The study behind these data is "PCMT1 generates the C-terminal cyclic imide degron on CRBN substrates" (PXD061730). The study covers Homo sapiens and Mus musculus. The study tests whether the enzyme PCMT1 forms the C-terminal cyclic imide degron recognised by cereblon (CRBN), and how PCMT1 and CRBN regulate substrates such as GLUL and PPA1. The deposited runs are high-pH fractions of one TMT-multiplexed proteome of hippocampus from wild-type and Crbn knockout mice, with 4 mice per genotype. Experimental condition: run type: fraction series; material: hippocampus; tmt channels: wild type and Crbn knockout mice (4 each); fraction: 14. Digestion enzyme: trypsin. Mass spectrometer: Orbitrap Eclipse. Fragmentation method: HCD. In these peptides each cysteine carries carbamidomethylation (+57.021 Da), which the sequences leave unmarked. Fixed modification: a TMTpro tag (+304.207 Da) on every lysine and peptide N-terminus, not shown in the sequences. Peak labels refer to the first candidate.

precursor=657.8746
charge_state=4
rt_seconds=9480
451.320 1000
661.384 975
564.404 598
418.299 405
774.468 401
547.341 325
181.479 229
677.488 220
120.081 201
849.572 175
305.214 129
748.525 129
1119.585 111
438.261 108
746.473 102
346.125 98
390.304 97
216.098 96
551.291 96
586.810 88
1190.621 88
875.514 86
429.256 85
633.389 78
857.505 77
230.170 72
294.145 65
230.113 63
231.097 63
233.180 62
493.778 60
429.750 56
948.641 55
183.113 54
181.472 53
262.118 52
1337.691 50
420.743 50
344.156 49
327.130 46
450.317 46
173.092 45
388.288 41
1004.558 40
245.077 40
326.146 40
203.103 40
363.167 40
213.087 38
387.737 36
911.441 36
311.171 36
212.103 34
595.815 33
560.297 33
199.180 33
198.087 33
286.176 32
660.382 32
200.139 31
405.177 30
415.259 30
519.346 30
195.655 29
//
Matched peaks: 120.081 F immonium | 173.092 internal TA | 198.087 internal NT-H2O | 203.103 internal TE-CO | 212.103 internal TQ-H2O | 213.087 internal TE-H2O | 216.098 internal NT | 230.113 internal TQ | 231.097 internal TE | 245.077 internal ED | 262.118 internal FN | 286.176 internal TAL | 305.214 intact tag | 326.146 internal NTQ-H2O | 344.156 internal NTQ | 346.125 internal TED | 363.167 internal FNT | 390.304 a1 | 418.299 b1 | 451.320 y1 | 519.346 a2 | 547.341 b2 | 564.404 y2 | 633.389 a3 | 661.384 b3 | 677.488 y3 | 746.473 a4 | 748.525 y4 | 774.468 b4 | 849.572 y5 | 857.505 b5-H2O | 875.514 b5 | 948.641 y6 | 1004.558 b6 | 1119.585 b7 | 1190.621 b8 | 1337.691 b9
Assignment: IENLTEDAFNTQVTALIK
Match confidence: 99%
Modified residues: only the fixed ones | Theoretical neutral mass: 2627.4667 Da | Precursor error: +1.0 ppm | Explained intensity: 80% | From protein: Nardilysin (Nrdc, Q8BHG1) | Residues the ladder does not order: N10-Q12